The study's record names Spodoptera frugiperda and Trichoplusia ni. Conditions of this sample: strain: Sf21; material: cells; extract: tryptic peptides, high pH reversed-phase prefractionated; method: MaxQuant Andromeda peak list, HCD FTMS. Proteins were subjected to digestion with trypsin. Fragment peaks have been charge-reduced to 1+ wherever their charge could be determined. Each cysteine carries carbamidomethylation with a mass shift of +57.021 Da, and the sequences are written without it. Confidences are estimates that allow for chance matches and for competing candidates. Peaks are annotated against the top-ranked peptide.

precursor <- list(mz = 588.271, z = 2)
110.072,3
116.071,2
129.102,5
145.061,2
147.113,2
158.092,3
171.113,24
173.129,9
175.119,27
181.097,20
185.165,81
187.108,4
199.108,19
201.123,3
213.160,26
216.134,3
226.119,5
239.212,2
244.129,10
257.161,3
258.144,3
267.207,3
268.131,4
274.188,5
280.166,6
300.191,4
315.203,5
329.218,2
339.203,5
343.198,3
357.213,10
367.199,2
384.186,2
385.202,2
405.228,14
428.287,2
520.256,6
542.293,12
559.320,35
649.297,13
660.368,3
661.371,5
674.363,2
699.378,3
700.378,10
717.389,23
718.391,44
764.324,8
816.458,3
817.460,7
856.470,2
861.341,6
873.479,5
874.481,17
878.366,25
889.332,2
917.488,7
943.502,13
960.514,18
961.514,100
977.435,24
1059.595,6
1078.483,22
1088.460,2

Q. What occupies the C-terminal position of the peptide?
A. R (arginine).

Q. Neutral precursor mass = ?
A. Evaluating 2 × (m/z − 1.00728) gives 1174.527 Da.

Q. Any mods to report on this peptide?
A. No, none.

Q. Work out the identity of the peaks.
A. {"175.119": "y1 +R", "274.188": "y2 +V", "405.228": "y3 +M", "520.256": "y4 +D", "649.297": "y5 +E", "764.324": "y6 +D", "878.366": "y7 +N", "977.435": "y8 +V", "1078.483": "y9 +T", "199.108": "b2 +PT", "158.092": "y1-NH3", "257.161": "y2-NH3", "861.341": "y7-NH3", "181.097": "b2-H2O", "280.166": "b3-H2O", "171.113": "a2"}

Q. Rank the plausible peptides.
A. PTVNDEDMVR (prob. 0.99)